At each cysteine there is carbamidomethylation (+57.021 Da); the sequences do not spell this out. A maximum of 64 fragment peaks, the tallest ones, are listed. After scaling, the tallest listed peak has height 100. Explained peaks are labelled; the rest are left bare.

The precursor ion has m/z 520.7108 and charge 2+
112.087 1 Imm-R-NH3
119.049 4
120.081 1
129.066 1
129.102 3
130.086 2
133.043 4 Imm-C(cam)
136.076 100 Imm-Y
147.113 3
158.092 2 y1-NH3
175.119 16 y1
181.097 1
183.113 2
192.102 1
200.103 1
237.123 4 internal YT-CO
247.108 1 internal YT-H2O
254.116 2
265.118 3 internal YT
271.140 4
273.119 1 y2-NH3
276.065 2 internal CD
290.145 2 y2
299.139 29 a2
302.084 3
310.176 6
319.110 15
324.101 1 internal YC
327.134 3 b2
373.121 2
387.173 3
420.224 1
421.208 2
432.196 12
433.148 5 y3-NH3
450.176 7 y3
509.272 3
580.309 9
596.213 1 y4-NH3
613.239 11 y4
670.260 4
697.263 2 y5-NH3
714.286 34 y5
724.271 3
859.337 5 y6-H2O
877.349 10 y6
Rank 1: YYTYCDR
How sure: 99%
Mods: only the fixed ones
Theoretical neutral mass: 1039.4069 Da
Precursor error: +0.1 ppm
Bond coverage: 6 of 6
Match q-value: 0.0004
Neutral mass: 1039.407 Da
Order not fixed by the main ion series: none

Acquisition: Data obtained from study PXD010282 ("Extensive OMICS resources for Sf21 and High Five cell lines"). Species listed for the study: Spodoptera frugiperda and Trichoplusia ni. The sample: strain: Sf21; material: cells; extract: tryptic peptides, high pH reversed-phase prefractionated; method: MaxQuant Andromeda peak list, HCD FTMS. The enzyme used for digestion was trypsin. Fragment m/z values are singly charged equivalents where a charge could be assigned, and as recorded otherwise.